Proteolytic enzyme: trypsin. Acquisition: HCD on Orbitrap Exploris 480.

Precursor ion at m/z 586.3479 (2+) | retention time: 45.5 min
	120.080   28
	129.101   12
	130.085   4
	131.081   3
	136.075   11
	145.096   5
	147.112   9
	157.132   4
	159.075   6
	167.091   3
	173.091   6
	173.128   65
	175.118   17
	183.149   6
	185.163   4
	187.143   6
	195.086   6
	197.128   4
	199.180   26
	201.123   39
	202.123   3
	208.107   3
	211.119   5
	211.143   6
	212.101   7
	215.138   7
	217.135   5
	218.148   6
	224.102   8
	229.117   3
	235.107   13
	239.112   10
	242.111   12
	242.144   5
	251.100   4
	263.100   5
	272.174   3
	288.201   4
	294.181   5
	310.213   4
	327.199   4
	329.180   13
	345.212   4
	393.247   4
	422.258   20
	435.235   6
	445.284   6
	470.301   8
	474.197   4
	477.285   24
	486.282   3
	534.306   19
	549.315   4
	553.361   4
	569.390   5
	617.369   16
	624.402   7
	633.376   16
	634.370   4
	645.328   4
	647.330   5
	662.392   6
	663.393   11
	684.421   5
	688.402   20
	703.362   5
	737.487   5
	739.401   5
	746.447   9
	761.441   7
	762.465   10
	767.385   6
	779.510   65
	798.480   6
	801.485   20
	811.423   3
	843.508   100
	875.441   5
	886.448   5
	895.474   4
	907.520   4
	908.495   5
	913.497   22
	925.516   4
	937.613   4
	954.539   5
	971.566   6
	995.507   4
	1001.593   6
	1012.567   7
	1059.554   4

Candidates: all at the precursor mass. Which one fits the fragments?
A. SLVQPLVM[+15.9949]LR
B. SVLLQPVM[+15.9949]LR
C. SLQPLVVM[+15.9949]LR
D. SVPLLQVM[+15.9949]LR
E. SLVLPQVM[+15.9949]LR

C
b and y ions with a match: 7 for A, 4 for B, 12 for C, 4 for D and 7 for E.

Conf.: high
Fragment annotation: y1 = 175.118 | y2 = 288.201 | y3 = 435.235 | y4 = 534.306 | y5 = 633.376 | y6 = 746.447 | y7 = 843.508 | y7^2+ = 422.258 | y8 = 971.566 | y8^2+ = 486.282 | b2 = 201.123 | b3 = 329.180 | y7-CH4SO = 779.510 | y8-NH3 = 954.539 | a2 = 173.128 | int PLV = 310.213